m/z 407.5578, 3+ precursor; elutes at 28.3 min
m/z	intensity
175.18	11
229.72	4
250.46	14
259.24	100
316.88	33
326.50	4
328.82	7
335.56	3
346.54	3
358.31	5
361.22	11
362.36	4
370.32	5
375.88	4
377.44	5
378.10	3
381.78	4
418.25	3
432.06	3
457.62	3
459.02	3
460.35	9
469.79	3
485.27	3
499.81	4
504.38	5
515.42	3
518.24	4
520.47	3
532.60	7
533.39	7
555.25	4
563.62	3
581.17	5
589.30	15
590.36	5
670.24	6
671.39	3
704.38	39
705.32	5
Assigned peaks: 175.18 [y1] | 250.46 [y4-H2O 2+] | 259.24 [y4 2+] | 316.88 [y5 2+] | 361.22 [b2] | 362.36 [b2 13C] | 418.25 [y3] | 460.35 [b3] | 504.38 [y8 2+] | 589.30 [b4] | 590.36 [b4 13C] | 704.38 [b5] | 705.32 [b5 13C]
Putative peptide: [+57.0215]-RFVEDVSRR
Match confidence: 0.70
Also possible: something unlisted - 0.30

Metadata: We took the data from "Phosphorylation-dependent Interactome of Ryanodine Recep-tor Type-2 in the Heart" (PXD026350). The sample was taken from Mus musculus. Sample details: material: heart ventricle lysate. Enzymatic digestion was performed using trypsin. Spectra were acquired by CID fragmentation; the instrument was LTQ Orbitrap Discovery. The fragment scans are low resolution (about ±0.5 m/z).